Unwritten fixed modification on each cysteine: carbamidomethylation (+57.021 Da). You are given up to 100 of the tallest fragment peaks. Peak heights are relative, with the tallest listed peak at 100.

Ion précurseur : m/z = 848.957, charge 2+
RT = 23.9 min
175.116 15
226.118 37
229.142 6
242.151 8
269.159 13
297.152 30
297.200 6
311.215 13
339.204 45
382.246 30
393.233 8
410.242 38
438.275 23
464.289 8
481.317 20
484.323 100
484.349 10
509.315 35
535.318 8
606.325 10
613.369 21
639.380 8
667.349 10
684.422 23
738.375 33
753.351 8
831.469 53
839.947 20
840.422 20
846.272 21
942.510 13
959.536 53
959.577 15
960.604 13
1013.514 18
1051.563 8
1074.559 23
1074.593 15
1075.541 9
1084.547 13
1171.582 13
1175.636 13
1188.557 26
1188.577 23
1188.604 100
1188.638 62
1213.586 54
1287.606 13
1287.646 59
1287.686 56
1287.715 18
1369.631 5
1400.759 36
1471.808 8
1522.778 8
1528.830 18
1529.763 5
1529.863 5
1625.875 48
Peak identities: 1188.60 (y10); 484.32 (y4); 1287.69 (y11); 1213.59 (b12); 831.47 (y7); 959.54 (y8); 1625.88 (y15); 339.20 (int PGAL); 410.24 (b5); 226.12 (b3); 1400.76 (y12); 509.32 (b6); 738.38 (b8); 297.15 (b4); 382.25 (a5); 438.28 (int PGALV); 1074.56 (y9); 613.37 (y5); 481.32 (a6); 839.95 (prec-H2O²⁺); 1528.83 (y14); 1013.51 (b10); 175.12 (y1); 942.51 (y8-NH3); 1084.55 (b11); 1171.58 (y10-NH3); 606.33 (b7-NH3); 1471.81 (y13); 242.15 (int GAL); 1522.78 (b15)
Peptide matches:
* APGALVNDQFAEPLVR 0.99
Calculated monoisotopic mass: 1695.8944 Da
Backbone bonds with an ion: 13 of 15

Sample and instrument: The digestion used trypsin. Measured on TripleTOF 5600.